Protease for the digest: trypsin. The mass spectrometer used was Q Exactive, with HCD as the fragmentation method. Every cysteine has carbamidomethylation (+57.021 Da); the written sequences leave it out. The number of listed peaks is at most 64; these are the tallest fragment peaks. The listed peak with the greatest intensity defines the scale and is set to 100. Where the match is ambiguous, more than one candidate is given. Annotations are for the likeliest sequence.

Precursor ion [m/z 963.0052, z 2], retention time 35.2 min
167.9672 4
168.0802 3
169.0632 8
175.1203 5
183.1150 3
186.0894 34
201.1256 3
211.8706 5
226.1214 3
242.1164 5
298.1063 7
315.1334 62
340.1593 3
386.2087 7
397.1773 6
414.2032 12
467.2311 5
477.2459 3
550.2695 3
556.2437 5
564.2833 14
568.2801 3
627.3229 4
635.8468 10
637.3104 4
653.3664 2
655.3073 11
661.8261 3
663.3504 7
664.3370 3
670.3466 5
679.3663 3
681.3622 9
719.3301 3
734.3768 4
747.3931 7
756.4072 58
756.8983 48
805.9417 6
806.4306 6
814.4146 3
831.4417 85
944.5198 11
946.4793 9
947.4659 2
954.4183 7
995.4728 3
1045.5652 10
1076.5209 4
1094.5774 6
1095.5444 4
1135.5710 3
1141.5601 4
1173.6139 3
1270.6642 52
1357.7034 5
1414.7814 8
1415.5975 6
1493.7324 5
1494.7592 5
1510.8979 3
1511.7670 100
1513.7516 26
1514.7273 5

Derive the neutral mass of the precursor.
With 1.00728 as the proton mass, (m/z − 1.00728) × 2 = 1923.996 Da.

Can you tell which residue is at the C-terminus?
R (arginine).

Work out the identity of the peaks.
168.08 [b2-H2O], 169.06 [b2-NH3], 175.12 [y1], 183.12 [int(IS-H2O)], 186.09 [b2], 201.13 [int(IS)], 226.12 [int(PQ)], 242.12 [int(PGS)], 298.11 [b3-NH3], 315.13 [b3], 386.21 [a4], 397.18 [b4-NH3], 414.20 [b4], 467.23 [int(PGSPQ)], 477.25 [y4], 550.27 [b6-H2O], 564.28 [y5], 568.28 [b6], 627.32 [y12-NH3++], 635.85 [y12++], 637.31 [b7-H2O], 655.31 [b7], 670.35 [y13-H2O++], 679.37 [y13++], 734.38 [y7], 747.39 [y15-H2O++], 756.41 [y15++], 805.94 [y16++], 814.41 [y8-NH3], 831.44 [y8], 944.52 [y9], 1045.57 [y10], 1076.52 [b11-H2O], 1094.58 [b11], 1173.61 [y11], 1270.66 [y12], 1357.70 [y13], 1494.76 [y15-NH3], 1511.77 [y15]

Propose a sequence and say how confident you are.
1. GQEVPGSPQTLPGISSSQR (confidence 0.99)

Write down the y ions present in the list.
y1, y4, y5, y7, y8, y9, y10, y11, y12, y13, y15 and y16.

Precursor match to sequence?
We calculate m/z 962.9898, so the error is +16.0 ppm.